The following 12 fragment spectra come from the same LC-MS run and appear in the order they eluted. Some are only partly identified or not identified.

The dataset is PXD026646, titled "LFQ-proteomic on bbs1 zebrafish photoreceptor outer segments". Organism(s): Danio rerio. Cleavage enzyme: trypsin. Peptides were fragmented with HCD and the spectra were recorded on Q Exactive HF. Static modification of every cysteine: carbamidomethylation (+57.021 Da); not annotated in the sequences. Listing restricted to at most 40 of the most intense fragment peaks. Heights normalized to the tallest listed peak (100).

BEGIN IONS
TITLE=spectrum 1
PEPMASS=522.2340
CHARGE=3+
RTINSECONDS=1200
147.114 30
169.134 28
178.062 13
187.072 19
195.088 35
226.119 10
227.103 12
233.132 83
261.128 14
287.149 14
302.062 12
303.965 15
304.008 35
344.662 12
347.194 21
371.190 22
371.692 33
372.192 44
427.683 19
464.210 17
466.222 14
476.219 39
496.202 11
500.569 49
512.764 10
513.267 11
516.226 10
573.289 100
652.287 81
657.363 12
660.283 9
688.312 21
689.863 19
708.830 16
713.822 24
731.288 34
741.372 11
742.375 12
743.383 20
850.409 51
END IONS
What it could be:
1) M[+15.9949]LGGEEDKDPEAEK isolated at M+1 (99%)
From protein: Complexin 2 (cplx2a, Q6DHG4)
Measured neutral mass: 1563.680 Da (M+1 peak)
Fragment ions: 147.114 -> y_1; 347.194 -> y_3; 573.289 -> y_5; 287.149 -> y_5(2+); 688.312 -> y_6; 344.662 -> y_6(2+); 466.222 -> y_8(2+); 652.287 -> y_12(2+); 708.830 -> y_13(2+); 261.128 -> b_2; 496.202 -> b_9(2+); 233.132 -> a_2; 500.569 -> precursor-CH4SO(3+); 516.226 -> precursor-NH3(3+); 187.072 -> int GE; 227.103 -> int PE

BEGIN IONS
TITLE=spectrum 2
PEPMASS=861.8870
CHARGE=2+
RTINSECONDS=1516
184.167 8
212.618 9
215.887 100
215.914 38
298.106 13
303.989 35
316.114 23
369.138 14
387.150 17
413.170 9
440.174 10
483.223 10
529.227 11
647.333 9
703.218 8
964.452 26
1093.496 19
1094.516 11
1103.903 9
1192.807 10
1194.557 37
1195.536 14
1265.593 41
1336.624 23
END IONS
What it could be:
1) EDAAAATETTN[+0.9840]DTAAAAK (85%)
2) another sequence or form (15%)
Precursor mass error: +0.2 ppm
From protein: Brain acid soluble protein 1 homolog (basp1, Q1RM09)
Measured neutral mass: 1721.759 Da
Fragment ions: 647.333 -> y_7; 964.452 -> y_10; 1093.496 -> y_11; 1194.557 -> y_12; 1265.593 -> y_13; 1336.624 -> y_14; 316.114 -> b_3; 387.150 -> b_4; 529.227 -> b_6; 298.106 -> b_3-H2O; 369.138 -> b_4-H2O; 440.174 -> b_5-H2O

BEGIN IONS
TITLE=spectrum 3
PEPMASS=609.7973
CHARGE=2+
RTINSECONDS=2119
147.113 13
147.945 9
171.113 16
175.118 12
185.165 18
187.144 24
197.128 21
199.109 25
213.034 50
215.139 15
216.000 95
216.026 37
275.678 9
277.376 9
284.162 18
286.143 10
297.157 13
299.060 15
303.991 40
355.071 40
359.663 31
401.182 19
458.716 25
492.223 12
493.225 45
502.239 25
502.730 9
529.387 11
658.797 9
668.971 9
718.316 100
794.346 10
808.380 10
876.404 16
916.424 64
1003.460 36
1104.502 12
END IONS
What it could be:
1) LTSPTPEEMGR isolated at M+1 (99%)
From protein: T-complex protein 1 subunit theta isoform X1 (cct8, A0ACD6B7F7)
Measured neutral mass: 1217.580 Da (M+1 peak)
Fragment ions: 175.118 -> y_1; 492.223 -> y_4; 718.316 -> y_6; 359.663 -> y_6(2+); 916.424 -> y_8; 458.716 -> y_8(2+); 1003.460 -> y_9; 502.239 -> y_9(2+); 1104.502 -> y_10; 215.139 -> b_2; 401.182 -> y_7-H2O(2+); 493.225 -> y_9-H2O(2+); 197.128 -> b_2-H2O; 284.162 -> b_3-H2O; 187.144 -> a_2; 171.113 -> int PT-CO; 199.109 -> int PT; 286.143 -> int TSP

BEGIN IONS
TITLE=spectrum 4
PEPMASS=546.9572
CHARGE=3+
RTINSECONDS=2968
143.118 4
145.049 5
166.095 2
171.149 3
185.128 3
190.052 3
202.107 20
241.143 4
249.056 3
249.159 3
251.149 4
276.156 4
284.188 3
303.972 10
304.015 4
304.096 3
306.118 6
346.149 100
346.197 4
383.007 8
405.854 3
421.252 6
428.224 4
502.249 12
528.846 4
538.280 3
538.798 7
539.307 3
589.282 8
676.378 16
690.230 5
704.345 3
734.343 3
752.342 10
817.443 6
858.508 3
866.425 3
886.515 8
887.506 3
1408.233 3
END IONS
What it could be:
1) AVLHPTGPLYSPEEK isolated at M+1 (90%)
From protein: Mitochondrial Rho GTPase 1-A (rhot1a, Q6NVC5)
Measured neutral mass: 1637.850 Da (M+1 peak)
Fragment ions: 276.156 -> y_2; 502.249 -> y_4; 589.282 -> y_5; 752.342 -> y_6; 421.252 -> b_4; 676.378 -> b_7; 886.515 -> b_9; 734.343 -> y_6-H2O; 143.118 -> a_2

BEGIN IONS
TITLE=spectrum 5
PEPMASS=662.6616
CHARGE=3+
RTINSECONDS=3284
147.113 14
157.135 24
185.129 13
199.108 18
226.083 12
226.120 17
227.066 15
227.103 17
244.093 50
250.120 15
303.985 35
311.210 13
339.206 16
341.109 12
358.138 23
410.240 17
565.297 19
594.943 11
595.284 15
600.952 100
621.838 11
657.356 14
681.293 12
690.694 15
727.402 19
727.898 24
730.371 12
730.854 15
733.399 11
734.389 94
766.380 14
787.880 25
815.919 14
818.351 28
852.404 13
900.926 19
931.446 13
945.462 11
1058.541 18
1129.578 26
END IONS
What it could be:
1) LAPEDSTVQLIHTGCTDK isolated at M+1 (90%)
From protein: Monocarboxylate transporter 8 (slc16a2, G8XYX6)
Measured neutral mass: 1984.963 Da (M+1 peak)
Fragment ions: 147.113 -> y_1; 681.293 -> y_6; 818.351 -> y_7; 931.446 -> y_8; 730.371 -> y_13(2+); 787.880 -> y_14(2+); 852.404 -> y_15(2+); 900.926 -> y_16(2+); 600.952 -> y_16(3+); 185.129 -> b_2; 595.284 -> b_6-H2O; 157.135 -> a_2

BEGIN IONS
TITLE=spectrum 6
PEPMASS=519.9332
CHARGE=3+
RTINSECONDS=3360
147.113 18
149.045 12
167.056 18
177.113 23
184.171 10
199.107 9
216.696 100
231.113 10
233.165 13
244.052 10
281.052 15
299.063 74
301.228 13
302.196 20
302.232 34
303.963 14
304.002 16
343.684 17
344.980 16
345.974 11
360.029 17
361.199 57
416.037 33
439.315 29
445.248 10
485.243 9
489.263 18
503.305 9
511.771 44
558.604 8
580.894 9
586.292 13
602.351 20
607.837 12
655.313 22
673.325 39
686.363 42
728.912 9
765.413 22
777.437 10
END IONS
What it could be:
1) NRVDTSPTPLDWR isolated at M+1 (90%)
From protein: NADH dehydrogenase [ubiquinone] 1 beta subcomplex subunit 8, mitochondrial (ndufb8, Q6P5L5)
Measured neutral mass: 1556.778 Da (M+1 peak)
Fragment ions: 361.199 -> y_2; 686.363 -> y_5; 343.684 -> y_5(2+); 485.243 -> b_4; 586.292 -> b_5; 673.325 -> b_6; 655.313 -> b_6-H2O

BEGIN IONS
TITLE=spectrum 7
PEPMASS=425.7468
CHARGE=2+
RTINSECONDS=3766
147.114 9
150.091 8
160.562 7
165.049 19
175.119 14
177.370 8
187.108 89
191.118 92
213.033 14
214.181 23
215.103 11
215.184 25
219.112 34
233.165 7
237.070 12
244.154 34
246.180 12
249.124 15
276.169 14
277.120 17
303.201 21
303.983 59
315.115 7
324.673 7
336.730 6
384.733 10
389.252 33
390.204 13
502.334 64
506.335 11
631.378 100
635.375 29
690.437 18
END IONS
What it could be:
1) AFELLTR isolated at M+1 (99%)
Measured neutral mass: 849.479 Da (M+1 peak)
Fragment ions: 175.119 -> y_1; 276.169 -> y_2; 389.252 -> y_3; 502.334 -> y_4; 631.378 -> y_5; 219.112 -> b_2; 191.118 -> a_2; 249.124 -> int FE-CO; 277.120 -> int FE; 390.204 -> int FEL

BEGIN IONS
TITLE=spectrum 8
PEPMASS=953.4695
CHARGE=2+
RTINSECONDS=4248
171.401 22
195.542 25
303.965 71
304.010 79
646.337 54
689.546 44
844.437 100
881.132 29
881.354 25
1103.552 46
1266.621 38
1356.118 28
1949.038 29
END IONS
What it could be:
1) LFNYTYSTAPTPSLDSK isolated at M+1 (90%)
From protein: Protein-serine/threonine kinase (pdk3a, A0A2R8QMA3)
Measured neutral mass: 1904.924 Da (M+1 peak)
Fragment ions: 646.337 -> y_6; 844.437 -> y_8; 1103.552 -> y_11; 1266.621 -> y_12

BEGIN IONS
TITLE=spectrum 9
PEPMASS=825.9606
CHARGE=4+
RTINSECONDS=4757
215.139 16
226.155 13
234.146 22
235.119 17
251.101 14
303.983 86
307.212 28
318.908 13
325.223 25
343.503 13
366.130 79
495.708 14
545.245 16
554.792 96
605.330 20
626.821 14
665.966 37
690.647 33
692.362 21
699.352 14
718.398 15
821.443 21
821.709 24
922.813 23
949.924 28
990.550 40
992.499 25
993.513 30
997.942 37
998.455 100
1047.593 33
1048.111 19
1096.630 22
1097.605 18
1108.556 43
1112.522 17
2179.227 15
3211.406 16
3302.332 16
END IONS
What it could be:
1) KPVPLPSLTSQPHQVLAADLVPHADVQQVSK isolated at M+1 (60%)
2) another sequence or form (40%)
Measured neutral mass: 3299.813 Da (M+1 peak)
Fragment ions: 234.146 -> y_2; 1108.556 -> y_10; 554.792 -> y_10(2+); 226.155 -> b_2; 325.223 -> b_3; 990.550 -> b_19(2+); 1096.630 -> b_21(2+); 993.513 -> y_9-H2O; 307.212 -> b_3-H2O; 821.443 -> precursor-NH3(4+)

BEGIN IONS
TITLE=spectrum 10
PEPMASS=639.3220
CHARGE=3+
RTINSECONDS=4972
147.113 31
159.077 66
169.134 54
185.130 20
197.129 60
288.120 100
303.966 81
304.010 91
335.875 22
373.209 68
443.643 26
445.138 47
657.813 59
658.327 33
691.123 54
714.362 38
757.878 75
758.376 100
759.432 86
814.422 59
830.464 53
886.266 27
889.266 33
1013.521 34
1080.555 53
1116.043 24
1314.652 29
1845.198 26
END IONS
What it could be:
1) TGEISIDSVHNLFEPEK isolated at M+1 (99%)
From protein: Interphotoreceptor matrix proteoglycan 2 (impg2b, A0A8M3B5Q4)
Measured neutral mass: 1914.944 Da (M+1 peak)
Fragment ions: 147.113 -> y_1; 373.209 -> y_3; 714.362 -> y_12(2+); 757.878 -> y_13(2+); 814.422 -> y_14(2+); 159.077 -> b_2; 288.120 -> b_3; 758.376 -> y_13(2+) isotope

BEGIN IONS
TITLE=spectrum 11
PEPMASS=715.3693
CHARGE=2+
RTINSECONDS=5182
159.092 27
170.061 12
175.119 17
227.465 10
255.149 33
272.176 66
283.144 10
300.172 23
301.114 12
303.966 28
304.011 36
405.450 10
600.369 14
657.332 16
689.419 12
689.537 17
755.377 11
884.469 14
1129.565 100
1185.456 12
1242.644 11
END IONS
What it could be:
1) WLSGTNLAYFTR isolated at M+1 (90%)
From protein: Retinal guanylyl cyclase 2 isoform X1 (gucy2f, A0AC58H9Z6)
Measured neutral mass: 1428.724 Da (M+1 peak)
Fragment ions: 175.119 -> y_1; 657.332 -> y_5; 884.469 -> y_7; 1129.565 -> y_10; 1242.644 -> y_11; 300.172 -> b_2; 755.377 -> b_7-NH3; 272.176 -> a_2; 159.092 -> Imm-W

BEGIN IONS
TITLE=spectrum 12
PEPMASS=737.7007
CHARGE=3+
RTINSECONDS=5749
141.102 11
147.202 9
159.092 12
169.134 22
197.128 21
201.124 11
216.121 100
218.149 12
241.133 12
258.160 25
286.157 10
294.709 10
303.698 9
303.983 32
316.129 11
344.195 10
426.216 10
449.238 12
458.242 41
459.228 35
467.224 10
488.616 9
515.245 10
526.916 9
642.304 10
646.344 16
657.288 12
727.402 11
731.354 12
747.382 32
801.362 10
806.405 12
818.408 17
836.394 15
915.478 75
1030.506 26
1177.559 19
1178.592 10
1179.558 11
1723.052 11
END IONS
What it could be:
1) WVSAASSFPVFDPATGEEIAK isolated at M+2 (90%)
From protein: Succinate-semialdehyde dehydrogenase (aldh5a1, A0A0R4IIB7)
Measured neutral mass: 2210.080 Da (M+2 peak)
Fragment ions: 218.149 -> y_2; 646.344 -> y_6; 747.382 -> y_7; 915.478 -> y_9; 458.242 -> y_9(2+); 1030.506 -> y_10; 1177.559 -> y_11; 286.157 -> b_2; 836.394 -> b_8; 201.124 -> y_2-NH3; 449.238 -> y_9-H2O(2+); 426.216 -> b_4-H2O; 258.160 -> a_2; 731.354 -> precursor-NH3(3+); 169.134 -> int PV-CO; 197.128 -> int PV; 344.195 -> int FPV; 159.092 -> Imm-W